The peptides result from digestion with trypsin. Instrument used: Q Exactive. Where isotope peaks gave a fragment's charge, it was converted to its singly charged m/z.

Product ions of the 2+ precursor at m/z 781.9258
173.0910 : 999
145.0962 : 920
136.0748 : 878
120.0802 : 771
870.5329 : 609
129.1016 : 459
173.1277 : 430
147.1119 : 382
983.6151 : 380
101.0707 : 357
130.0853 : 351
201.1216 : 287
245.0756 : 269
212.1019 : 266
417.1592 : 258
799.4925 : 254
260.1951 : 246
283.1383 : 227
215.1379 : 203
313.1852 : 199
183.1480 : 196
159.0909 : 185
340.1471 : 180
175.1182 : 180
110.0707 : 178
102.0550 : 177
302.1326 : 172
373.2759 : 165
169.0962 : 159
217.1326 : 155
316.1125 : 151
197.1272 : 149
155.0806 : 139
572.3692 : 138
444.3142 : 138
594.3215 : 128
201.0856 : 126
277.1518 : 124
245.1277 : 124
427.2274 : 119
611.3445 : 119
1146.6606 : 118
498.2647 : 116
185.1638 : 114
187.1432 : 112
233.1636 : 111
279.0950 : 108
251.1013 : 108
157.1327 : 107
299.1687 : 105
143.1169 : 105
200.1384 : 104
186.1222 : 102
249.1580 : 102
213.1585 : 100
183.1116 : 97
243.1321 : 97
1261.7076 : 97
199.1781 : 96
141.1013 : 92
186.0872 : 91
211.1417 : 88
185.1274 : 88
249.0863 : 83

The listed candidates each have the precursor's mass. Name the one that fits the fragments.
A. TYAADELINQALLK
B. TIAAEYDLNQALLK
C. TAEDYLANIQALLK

C, sequence TAEDYLANIQALLK. Ion types: b and y; matched: 6 for A, 7 for B and 12 for C.

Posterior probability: 0.99
Fragment annotation: 101.0707 [imm. Q], 102.0550 [imm. E], 129.1016 [y1-H2O], 130.0853 [y1-NH3], 136.0748 [imm. Y], 145.0962 [a2], 147.1119 [y1], 155.0806 [b2-H2O], 157.1327 [int. LA-CO], 173.0910 [b2], 185.1274 [int. LA], 186.0872 [int. AN], 201.0856 [int. AE], 245.0756 [int. ED], 249.1580 [int. YL-CO], 251.1013 [int. DY-CO], 260.1951 [y2], 277.1518 [int. YL], 279.0950 [int. DY], 299.1687 [int. LAN], 302.1326 [b3], 313.1852 [int. IQA], 316.1125 [int. AED], 373.2759 [y3], 417.1592 [b4], 427.2274 [int. ANIQ], 444.3142 [y4], 572.3692 [y5], 799.4925 [y7], 870.5329 [y8], 983.6151 [y9], 1261.7076 [y11]